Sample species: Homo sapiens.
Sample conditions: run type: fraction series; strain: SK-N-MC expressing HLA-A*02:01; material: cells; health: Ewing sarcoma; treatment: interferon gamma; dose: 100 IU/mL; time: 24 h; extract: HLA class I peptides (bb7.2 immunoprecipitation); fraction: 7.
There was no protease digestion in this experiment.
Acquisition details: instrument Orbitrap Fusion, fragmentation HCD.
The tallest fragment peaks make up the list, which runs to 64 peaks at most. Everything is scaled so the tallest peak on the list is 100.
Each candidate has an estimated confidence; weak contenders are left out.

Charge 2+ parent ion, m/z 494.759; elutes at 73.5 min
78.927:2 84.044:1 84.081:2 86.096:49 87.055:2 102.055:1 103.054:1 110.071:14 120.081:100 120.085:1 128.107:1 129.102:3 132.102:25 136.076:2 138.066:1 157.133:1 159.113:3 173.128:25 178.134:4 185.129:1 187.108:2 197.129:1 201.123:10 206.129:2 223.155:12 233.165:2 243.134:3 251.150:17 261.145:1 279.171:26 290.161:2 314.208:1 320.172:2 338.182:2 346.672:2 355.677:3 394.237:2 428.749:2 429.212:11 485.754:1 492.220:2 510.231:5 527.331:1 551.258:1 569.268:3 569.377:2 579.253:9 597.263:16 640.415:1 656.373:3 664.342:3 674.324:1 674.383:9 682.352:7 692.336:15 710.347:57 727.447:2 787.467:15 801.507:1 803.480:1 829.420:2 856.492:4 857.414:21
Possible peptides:
#1 HLSGDSLFL | near certain, 98%
Mods: none
Backbone bonds with an ion: 6 of 8
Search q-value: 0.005
Source protein: Endoplasmic reticulum mannosyl-oligosaccharide 1,2-alpha-mannosidase (MAN1B1, Q9UKM7)
Residues: 344-352
Taxon: Homo sapiens
Measured neutral mass: 987.503 Da
Stretches of unproven order: H1-L2, G4-D5
Ions assigned: imm. L/I at 86.096, imm. H at 110.071, imm. F at 120.081, y1 at 132.102, internal LS-CO at 173.128, internal LS at 201.123, a2 at 223.155, b2 at 251.150, y2 at 279.171, b3-H2O at 320.172, b3 at 338.182, b7-H2O++ at 346.672, b7++ at 355.677, b8++ at 429.212, p-H2O++ at 485.754, b5-H2O at 492.220, b5 at 510.231, a6 at 569.268, b6-H2O at 579.253, b6 at 597.263, a7 at 682.352, b7-H2O at 692.336, b7 at 710.347, a8 at 829.420, b8 at 857.414